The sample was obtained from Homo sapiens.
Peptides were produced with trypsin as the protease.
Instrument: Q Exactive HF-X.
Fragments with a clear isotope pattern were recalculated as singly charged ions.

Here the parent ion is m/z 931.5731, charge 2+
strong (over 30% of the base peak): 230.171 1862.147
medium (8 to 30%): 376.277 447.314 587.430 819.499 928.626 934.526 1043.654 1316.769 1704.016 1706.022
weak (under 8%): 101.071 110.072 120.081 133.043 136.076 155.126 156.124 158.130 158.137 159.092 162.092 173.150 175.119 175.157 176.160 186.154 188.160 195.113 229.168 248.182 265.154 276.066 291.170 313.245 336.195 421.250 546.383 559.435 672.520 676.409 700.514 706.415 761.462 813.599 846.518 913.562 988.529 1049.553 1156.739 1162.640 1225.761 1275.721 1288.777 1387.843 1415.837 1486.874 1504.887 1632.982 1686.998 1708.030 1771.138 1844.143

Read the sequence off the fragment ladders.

From precursor m/z 931.5731 and charge 2+, the neutral mass comes to 1861.132 Da.

In the y series, reading runs from the C-terminus and begins at water plus a proton (19.018):
y1 376.277: +357.259 = K(+229.16)
y2 447.314: +71.037 = A
y3 546.383: +99.069 = V
y4 706.415: +160.032 = C(+57.02)
y5 819.499: +113.084 = L/I
y6 934.526: +115.027 = D
y7 1049.553: +115.027 = D
y8 1162.640: +113.087 = L/I
y9 1275.721: +113.081 = L/I
Intact peptide (MH+) less the final y ion: 586.42 = K(+229.16) with the terminal +229.16

Starting from a proton (1.007), the b series reads from the N-terminus:
b1 587.430: +586.423 = K(+229.16) with the terminal +229.16
b2 700.514: +113.084 = L/I
b3 813.599: +113.085 = L/I
b4 928.626: +115.027 = D
b5 1043.654: +115.028 = D
b6 1156.739: +113.085 = L/I
b7 1316.769: +160.030 = C(+57.02)
b8 1415.837: +99.068 = V
b9 1486.874: +71.037 = A
Remainder from the last b ion to MH+ minus water: 357.25 = K(+229.16)

Peptide matched to the spectrum: [+229.1629]-K[+229.1629]ILDDIC[+57.0215]VAK[+229.1629], computed mass 1861.132 Da. The ladders do not distinguish L from I.

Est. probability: 0.99
Peak annotations:
  133.043 imm C(cam)
  230.171 intact tag
  376.277 y1
  447.314 y2
  546.383 y3
  559.435 a1
  587.430 b1
  672.520 a2
  700.514 b2
  706.415 y4
  813.599 b3
  819.499 y5
  928.626 b4
  934.526 y6
  1043.654 b5
  1049.553 y7
  1156.739 b6
  1162.640 y8
  1275.721 y9
  1288.777 a7
  1316.769 b7
  1387.843 a8
  1415.837 b8
  1486.874 b9
  1862.147 prec